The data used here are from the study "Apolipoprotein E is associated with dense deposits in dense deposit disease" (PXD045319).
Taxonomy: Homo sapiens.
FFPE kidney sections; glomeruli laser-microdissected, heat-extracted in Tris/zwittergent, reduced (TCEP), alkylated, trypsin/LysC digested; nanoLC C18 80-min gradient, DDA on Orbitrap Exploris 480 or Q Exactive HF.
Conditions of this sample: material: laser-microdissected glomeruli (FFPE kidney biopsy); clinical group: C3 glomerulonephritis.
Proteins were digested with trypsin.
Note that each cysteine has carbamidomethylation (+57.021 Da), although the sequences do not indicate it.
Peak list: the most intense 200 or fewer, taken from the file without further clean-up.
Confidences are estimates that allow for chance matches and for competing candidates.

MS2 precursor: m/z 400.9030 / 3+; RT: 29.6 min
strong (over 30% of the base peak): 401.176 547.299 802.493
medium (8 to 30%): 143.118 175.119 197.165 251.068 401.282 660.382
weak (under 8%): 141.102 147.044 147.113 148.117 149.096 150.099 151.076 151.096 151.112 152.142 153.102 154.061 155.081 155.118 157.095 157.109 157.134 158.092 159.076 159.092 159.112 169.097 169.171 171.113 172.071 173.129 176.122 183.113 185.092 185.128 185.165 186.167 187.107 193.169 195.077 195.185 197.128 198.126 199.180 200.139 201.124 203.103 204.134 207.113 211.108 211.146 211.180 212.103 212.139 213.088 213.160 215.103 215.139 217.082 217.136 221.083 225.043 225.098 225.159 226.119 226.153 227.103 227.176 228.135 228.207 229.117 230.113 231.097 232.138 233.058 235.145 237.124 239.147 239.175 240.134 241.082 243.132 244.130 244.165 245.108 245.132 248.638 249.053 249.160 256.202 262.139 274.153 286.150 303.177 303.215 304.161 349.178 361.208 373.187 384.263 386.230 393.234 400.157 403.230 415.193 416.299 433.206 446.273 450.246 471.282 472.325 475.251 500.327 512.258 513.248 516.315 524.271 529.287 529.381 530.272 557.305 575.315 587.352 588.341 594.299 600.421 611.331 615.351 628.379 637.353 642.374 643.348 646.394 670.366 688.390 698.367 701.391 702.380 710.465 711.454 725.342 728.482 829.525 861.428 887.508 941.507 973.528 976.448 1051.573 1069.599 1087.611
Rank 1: LEETQALLRK
Posterior probability: 90%
Alternatives: nothing close
Modified residues: none
Elemental formula: C52H93N15O17
Monoisotopic mass: 1199.6874 Da
Precursor mass error: -0.2 ppm
Intensity explained: 4%
Backbone bonds with an ion: 9 of 9
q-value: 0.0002
Precursor neutral mass: 1199.687 Da
Residues whose order the peaks leave open: none
Peak labels: 147.11 is y(1); 303.22 is y(2); 416.30 is y(3); 529.38 is y(4); 600.42 is y(5); 728.48 is y(6); 829.53 is y(7); 1087.61 is y(9); 243.13 is b(2); 200.14 is y(3)-NH3++; 711.45 is y(6)-NH3; 471.28 is y(8)-NH3++; 1069.60 is y(9)-H2O; 215.14 is a(2); 148.12 is y(1) isotope